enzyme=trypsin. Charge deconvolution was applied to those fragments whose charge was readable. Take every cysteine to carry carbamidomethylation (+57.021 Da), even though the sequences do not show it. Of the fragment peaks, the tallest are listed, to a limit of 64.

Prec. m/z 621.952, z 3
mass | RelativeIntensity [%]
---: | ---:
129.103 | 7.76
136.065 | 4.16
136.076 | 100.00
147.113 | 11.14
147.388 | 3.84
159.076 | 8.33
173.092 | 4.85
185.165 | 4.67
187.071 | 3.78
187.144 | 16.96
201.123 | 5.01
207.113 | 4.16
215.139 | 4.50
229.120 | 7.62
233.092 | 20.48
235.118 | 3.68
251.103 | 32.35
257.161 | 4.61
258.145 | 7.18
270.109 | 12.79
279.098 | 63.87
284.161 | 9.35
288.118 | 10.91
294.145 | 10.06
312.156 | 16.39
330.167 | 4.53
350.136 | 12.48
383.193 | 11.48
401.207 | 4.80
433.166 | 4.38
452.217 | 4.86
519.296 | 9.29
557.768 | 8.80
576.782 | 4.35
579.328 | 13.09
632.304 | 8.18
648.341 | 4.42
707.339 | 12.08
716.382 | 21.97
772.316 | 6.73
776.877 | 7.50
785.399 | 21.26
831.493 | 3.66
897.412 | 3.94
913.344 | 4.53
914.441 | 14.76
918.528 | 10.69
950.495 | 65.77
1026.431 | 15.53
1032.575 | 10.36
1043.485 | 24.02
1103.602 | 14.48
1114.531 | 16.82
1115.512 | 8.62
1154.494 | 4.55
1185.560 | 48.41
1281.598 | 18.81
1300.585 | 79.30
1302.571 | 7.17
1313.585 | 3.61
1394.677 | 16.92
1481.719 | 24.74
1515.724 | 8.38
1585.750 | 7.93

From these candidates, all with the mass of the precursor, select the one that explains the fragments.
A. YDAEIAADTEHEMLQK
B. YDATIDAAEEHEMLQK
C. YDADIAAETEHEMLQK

Selected: B, YDATIDAAEEHEMLQK. Counting the matched b and y ions gives 8 for A, 14 for B and 8 for C.

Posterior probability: 0.99
Matched peaks:
ion	m/z
y1-H2O	129.103
imm Y	136.076
y1	147.113
internal DA-CO	159.076
internal AT	173.092
internal DA	187.071
internal TI-CO	187.144
internal ID-CO	201.123
internal TI	215.139
internal ID	229.120
a2	251.103
y2-H2O	257.161
y2-NH3	258.145
internal DAT-H2O	270.109
b2	279.098
internal DAT	288.118
internal TID-H2O	312.156
internal TID	330.167
b3	350.136
internal DATI	401.207
y4	519.296
y9++	557.768
y5	648.341
y12++	707.339
y6	785.399
y7-NH3	897.412
y7	914.441
y8	1043.485
y9	1114.531
y10	1185.560
y11	1300.585
y14	1585.750